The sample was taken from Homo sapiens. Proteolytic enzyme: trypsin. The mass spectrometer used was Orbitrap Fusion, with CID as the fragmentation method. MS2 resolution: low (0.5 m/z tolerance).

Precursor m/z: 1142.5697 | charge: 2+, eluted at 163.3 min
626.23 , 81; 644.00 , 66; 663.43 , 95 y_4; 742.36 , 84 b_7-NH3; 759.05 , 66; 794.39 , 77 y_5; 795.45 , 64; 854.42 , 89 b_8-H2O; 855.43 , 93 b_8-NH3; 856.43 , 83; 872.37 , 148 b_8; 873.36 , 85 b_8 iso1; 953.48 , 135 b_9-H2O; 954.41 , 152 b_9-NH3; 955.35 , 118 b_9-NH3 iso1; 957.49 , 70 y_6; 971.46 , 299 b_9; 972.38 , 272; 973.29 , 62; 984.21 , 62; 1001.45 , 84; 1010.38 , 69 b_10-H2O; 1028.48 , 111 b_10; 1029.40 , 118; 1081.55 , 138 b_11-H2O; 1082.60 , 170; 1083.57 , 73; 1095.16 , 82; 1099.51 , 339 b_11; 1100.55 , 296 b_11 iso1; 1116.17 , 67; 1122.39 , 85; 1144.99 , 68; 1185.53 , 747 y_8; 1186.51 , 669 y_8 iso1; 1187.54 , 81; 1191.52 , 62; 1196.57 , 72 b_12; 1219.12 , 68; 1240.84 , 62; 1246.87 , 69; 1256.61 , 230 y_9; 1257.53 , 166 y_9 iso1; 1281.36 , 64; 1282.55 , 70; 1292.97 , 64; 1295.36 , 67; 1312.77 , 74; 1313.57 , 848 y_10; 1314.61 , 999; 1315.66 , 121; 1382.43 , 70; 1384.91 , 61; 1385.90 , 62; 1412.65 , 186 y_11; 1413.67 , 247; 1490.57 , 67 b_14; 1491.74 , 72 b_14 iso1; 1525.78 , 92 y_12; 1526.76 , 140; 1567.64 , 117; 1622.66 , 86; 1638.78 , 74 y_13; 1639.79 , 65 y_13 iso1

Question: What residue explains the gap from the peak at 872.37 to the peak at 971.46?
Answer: The step is 99.09; valine (V) has residue mass 99.07 and matches it.

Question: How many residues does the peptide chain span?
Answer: Length: 19 residues.

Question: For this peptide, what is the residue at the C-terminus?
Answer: Lysine (K)

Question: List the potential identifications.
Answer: DSNTDILLVGAPMYMGTEK(+229.16) (0.99)

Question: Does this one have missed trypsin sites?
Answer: It has none.

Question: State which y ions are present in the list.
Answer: y4, y5, y6, y8, y9, y10, y11, y12 and y13.

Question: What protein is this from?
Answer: Integrin alpha-1 (ITGA1, P56199), residues 502 to 520.